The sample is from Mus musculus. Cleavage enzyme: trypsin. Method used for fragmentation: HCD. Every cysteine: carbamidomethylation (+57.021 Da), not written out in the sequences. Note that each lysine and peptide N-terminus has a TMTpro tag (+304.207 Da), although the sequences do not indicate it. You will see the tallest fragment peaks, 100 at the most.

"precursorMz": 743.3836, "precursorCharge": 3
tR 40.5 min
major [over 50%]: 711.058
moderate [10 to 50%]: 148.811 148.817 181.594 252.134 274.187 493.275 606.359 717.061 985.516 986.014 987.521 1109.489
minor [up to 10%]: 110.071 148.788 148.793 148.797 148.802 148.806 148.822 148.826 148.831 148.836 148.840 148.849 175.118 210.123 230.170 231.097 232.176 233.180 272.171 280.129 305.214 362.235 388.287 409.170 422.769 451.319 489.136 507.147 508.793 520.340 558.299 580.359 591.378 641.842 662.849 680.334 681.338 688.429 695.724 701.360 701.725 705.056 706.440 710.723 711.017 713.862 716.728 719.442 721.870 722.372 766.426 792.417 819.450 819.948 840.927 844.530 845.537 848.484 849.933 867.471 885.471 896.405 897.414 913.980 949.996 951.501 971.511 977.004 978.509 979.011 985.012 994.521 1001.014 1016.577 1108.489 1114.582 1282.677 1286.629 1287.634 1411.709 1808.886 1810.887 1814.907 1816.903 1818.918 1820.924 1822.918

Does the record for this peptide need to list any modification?
Yes, it has phosphorylation on S13.

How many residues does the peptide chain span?
It has 14 residues.

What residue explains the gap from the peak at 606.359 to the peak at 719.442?
Difference 113.083, in line with leucine or isoleucine (L/I) (residue mass 113.084).

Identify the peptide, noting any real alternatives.
GMIIEHEGDRPAS(+79.97)K, probability 99%

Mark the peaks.
- 110.07: imm H
- 305.21: whole tag
- 362.24: b1
- 422.77: y5-H3PO4++
- 451.32: y1
- 493.28: b2
- 508.79: y7-H3PO4++
- 520.34: y2-H3PO4
- 591.38: y3-H3PO4
- 606.36: b3
- 641.84: y9-H3PO4++
- 688.43: y4-H3PO4
- 710.72: parent-H3PO4+++
- 719.44: b4
- 721.87: b10++
- 819.45: y12-H3PO4++
- 819.95: y12-H3PO4++ isotope
- 844.53: y5-H3PO4
- 845.54: y5-H3PO4 isotope
- 848.48: b5
- 1016.58: y7-H3PO4
- 1114.58: b7
- 1282.68: y9-H3PO4
- 1286.63: b9
- 1287.63: b9 isotope
- 1411.71: y10-H3PO4

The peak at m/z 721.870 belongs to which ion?
The peak at m/z 721.870 comes from b10++, that is, the first 10 residues (GMIIEHEGDR), charge 2+.

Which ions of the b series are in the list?
b1, b2, b3, b4, b5, b7, b9 and b10.

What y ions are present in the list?
y1.

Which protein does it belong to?
Sodium/calcium exchanger 1 (Slc8a1, P70414), residues 270 to 283 (shared; other genes: 1).